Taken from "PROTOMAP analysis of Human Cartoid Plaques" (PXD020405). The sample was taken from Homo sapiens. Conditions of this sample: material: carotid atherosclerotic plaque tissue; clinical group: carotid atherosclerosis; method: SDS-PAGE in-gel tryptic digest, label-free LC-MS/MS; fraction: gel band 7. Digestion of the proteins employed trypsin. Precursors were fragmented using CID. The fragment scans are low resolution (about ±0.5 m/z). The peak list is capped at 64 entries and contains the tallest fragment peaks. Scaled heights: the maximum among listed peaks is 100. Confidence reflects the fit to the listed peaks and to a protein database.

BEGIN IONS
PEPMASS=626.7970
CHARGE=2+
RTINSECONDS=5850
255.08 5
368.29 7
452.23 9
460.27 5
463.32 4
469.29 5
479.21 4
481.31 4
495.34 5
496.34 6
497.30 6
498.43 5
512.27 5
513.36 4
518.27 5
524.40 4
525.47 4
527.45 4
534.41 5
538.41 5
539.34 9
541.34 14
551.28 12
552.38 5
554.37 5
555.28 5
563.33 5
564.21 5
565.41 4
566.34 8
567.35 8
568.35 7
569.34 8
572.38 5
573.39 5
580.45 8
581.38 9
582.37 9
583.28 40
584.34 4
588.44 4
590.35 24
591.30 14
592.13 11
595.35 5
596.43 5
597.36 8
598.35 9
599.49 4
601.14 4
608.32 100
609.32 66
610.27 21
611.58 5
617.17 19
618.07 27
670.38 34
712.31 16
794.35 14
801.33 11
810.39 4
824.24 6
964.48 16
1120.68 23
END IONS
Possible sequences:
1. IAQDLEMYGVN, secure
Theoretical neutral mass: 1251.5805 Da
Error: -0.9 ppm
Cleavages seen: 5 of 10
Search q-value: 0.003
Observed mass: 1251.579 Da
Cleavage: one end was not made by the enzyme
Order not fixed by the main ion series: I1-L5, G9-V10
Marked peaks: y4 (452.23) | y5 (583.28) | y6 (712.31) | b5 (541.34) | b6 (670.38) | b7 (801.33) | b8 (964.48) | b10 (1120.68) | y5-NH3 (566.34) | parent-H2O^2+ (618.07) | y5 13C (584.34)